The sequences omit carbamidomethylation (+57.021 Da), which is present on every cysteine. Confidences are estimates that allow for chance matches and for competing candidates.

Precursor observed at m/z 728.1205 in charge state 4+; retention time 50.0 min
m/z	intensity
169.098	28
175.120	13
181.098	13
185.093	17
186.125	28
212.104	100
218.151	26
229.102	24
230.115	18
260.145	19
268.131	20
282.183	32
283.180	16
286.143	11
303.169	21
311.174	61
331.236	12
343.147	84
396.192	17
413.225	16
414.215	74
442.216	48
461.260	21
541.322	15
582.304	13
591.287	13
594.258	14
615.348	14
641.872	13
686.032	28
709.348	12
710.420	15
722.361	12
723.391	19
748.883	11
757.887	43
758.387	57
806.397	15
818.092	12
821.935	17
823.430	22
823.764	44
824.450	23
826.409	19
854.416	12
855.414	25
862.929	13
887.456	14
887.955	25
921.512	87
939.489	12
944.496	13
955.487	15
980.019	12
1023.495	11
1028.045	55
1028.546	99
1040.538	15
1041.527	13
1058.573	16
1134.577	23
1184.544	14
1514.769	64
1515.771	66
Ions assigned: 1028.55 y18 2+ 13C, 921.51 y8, 343.15 b3, 1515.77 y13 13C, 1514.77 y13, 311.17 internal-PNV, 758.39 y13 2+ 13C, 1028.05 y18 2+, 442.22 b4, 823.76 y22 3+ 13C, 757.89 y13 2+, 282.18 internal-PAI, 218.15 y2, 855.41 b8, 887.96 y15 2+ 13C, 229.10 b2, 824.45 y7, 823.43 y22 3+, 461.26 y8 2+, 268.13 internal-PST-H2O, 821.94 y14 2+, 413.23 internal-PAIM, 1058.57 y9, 541.32 internal-PAIMK, 887.46 y15 2+, 594.26 internal-PTEEH, 591.29 internal-PTYTQ, 331.24 y3, 709.35 y12 2+, 286.14 internal-PST, 1023.50 b10, 748.88 y13-H2O 2+
Possible identities: {"MPNVPSTQPAIMKPTEEHPTYTQIAK": "99%"}
Mods: none
Formula: C128H205N33O40S2
Monoisotopic mass: 2908.4463 Da
Precursor error: +2.3 ppm
Share of listed intensity explained: 62%
Bond coverage: 14 of 25
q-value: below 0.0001
Protein match: Secretory carrier-associated membrane protein (SCAMP1, A0A6J2E4J1)
Residues: 53-78
Neutral mass: 2908.453 Da

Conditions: The biological source of the sample is Zalophus californianus. Sample conditions: material: cerebrospinal fluid; setting: stranded animals in rehabilitation, collected post-mortem. Proteins were proteolysed with trypsin. What were the spectra measured on? Orbitrap Fusion Lumos.